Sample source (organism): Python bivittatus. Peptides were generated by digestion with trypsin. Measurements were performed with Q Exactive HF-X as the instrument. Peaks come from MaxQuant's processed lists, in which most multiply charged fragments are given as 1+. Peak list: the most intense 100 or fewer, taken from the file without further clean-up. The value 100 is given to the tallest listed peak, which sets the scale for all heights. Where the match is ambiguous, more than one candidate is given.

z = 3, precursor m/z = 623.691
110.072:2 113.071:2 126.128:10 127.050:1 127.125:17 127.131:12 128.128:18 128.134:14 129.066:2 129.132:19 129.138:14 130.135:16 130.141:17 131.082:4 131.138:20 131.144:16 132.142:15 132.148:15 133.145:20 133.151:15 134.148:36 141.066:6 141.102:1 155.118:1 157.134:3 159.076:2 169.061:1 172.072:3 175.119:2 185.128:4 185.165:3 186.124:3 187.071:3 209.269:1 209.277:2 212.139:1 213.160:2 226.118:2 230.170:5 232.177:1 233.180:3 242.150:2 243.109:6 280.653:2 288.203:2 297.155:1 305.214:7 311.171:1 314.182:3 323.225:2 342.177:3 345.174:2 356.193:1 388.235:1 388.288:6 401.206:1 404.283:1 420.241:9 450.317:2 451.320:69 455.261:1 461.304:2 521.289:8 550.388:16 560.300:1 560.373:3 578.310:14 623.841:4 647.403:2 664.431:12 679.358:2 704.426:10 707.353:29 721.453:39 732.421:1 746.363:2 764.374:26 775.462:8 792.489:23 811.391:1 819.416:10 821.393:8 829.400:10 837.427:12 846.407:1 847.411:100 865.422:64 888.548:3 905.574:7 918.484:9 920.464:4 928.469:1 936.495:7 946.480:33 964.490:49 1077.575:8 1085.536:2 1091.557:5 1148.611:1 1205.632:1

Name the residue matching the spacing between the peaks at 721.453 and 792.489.
Delta = 71.036; match: alanine (A) (residue mass 71.037).

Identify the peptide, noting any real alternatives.
[+304.2071]-DTGEGTVIAGNVK[+304.2071], 0.99

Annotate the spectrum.
y1 +K[+304.2071] = 451.32; y2 +V = 550.39; y3 +N = 664.43; y4 +G = 721.45; y5 +A = 792.49; y6 +I = 905.57; b1 +[+304.2071]-D = 420.24; b2 +T = 521.29; b3 +G = 578.31; b4 +E = 707.35; b5 +G = 764.37; b6 +T = 865.42; b7 +V = 964.49; b8 +I = 1077.58; b9 +A = 1148.61; b10 +G = 1205.63; y3-NH3 = 647.40; y4-NH3 = 704.43; y5-NH3 = 775.46; y5-NH3 2+ = 388.24; y6-NH3 = 888.55; b3-H2O = 560.30; b5-H2O = 746.36; b6-H2O = 847.41; b7-H2O = 946.48; a4 = 679.36; a6 = 837.43; a7 = 936.50; int AG = 129.07; int TG-CO = 131.08; int TG-H2O = 141.07; int IA-CO = 157.13; int TG = 159.08; int GE-H2O = 169.06; int GN = 172.07; int IA = 185.13; int VI-CO = 185.17; int GE = 187.07; int VI = 213.16; int IAG = 242.15; int AGN = 243.11; int AGNV = 342.18; int IAGN = 356.19; tag ion = 305.21; tag reporter = 126.13; tag reporter = 127.13; tag reporter = 127.13; tag reporter = 128.13; tag reporter = 128.13; tag reporter = 129.13; tag reporter = 129.14; tag reporter = 130.14; tag reporter = 130.14; tag reporter = 131.14; tag reporter = 131.14; tag reporter = 132.14; tag reporter = 132.15; tag reporter = 133.15; tag reporter = 133.15; tag reporter = 134.15

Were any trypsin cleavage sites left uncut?
Missed sites: 0.

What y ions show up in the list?
y1, y2, y3, y4, y5 and y6.

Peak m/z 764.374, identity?
The peak at m/z 764.374 comes from b5, that is, the first 5 residues (DTGEG), charge 1+.

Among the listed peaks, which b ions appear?
b1, b2, b3, b4, b5, b6, b7, b8, b9 and b10.